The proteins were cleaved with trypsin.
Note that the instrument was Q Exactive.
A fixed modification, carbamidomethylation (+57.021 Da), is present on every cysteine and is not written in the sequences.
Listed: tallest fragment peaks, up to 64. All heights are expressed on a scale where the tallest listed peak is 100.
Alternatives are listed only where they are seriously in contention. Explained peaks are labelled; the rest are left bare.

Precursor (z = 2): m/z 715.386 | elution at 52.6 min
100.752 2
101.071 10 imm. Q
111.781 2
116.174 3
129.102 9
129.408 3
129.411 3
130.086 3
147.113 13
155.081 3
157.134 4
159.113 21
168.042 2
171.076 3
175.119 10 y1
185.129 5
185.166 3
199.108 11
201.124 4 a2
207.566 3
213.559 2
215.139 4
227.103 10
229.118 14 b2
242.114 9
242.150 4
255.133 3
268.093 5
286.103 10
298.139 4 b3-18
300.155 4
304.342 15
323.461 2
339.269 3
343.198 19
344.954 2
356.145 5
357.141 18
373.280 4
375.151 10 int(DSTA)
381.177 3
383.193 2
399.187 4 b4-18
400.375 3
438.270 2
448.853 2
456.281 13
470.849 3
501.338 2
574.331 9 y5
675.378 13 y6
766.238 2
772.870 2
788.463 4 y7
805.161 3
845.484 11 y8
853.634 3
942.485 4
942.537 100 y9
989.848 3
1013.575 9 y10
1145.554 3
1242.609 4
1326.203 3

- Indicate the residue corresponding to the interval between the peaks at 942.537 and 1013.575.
  The two peaks differ by 71.038; this matches alanine (A), residue mass 71.037.

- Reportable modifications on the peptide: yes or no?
  No, there is none to report.

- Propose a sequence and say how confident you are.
  IDSTAPGLTSAQLR (99%)

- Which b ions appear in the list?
  b2.

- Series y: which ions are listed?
  y1, y5, y6, y7, y8, y9 and y10.

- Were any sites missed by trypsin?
  None were missed.

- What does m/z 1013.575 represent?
  The peak at m/z 1013.575 is assigned to y10, which represents the last 10 residues (APGLTSAQLR), charge 1+.